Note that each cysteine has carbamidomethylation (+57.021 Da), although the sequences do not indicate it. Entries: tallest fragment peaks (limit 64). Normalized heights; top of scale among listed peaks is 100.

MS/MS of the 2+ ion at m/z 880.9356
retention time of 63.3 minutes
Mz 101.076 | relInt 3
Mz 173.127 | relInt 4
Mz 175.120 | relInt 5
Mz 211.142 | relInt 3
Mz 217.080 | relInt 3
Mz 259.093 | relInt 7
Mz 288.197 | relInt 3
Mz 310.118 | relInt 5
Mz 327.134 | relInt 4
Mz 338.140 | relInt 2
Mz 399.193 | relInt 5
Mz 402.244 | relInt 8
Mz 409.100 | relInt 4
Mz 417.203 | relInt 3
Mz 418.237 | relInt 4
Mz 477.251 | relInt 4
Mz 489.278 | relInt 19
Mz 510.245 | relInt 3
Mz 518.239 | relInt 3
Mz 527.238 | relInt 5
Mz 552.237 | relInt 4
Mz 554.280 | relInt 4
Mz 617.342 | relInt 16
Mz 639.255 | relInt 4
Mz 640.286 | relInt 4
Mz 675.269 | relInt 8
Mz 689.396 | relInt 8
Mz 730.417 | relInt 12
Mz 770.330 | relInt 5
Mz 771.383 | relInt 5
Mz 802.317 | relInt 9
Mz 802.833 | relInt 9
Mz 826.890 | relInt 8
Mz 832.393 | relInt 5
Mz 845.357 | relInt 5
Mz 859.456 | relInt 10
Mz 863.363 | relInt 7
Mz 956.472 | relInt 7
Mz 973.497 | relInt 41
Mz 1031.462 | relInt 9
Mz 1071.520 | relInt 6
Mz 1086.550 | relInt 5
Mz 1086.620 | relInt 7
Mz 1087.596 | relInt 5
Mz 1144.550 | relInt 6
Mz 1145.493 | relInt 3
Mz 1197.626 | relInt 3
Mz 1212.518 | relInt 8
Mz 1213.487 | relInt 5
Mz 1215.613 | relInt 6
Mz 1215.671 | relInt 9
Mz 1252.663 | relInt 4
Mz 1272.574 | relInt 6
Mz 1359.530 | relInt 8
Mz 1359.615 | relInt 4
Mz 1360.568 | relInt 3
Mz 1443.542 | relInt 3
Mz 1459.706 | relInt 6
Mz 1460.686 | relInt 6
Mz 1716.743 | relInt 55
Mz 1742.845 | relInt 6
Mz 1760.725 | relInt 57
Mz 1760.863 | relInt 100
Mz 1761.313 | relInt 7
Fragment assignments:
a2 173.127
y1 175.120
b4-H2O 399.193
y3 402.244
b4 417.203
y4 489.278
y5 617.342
y6 730.417
y7 859.456
y8-NH3 956.472
y8 973.497
b9 1031.462
b10 1144.550
y10-H2O 1197.626
y10 1215.613
b11 1272.574
b12 1359.615
y12 1459.706
p 1760.863
Candidate: SLTDEEINELQSQVR
Conf.: 99%
Molecular formula: C72H121N21O30; Theoretical neutral mass: 1759.8588 Da; Mass error: -1.2 ppm; Bond coverage: 10 of 14; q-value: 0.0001

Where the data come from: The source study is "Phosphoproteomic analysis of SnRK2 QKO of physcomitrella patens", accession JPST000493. The sample: organism: Physcomitrella patens. Protein digestion was performed with trypsin. Measurements were performed with TripleTOF 5600 as the instrument.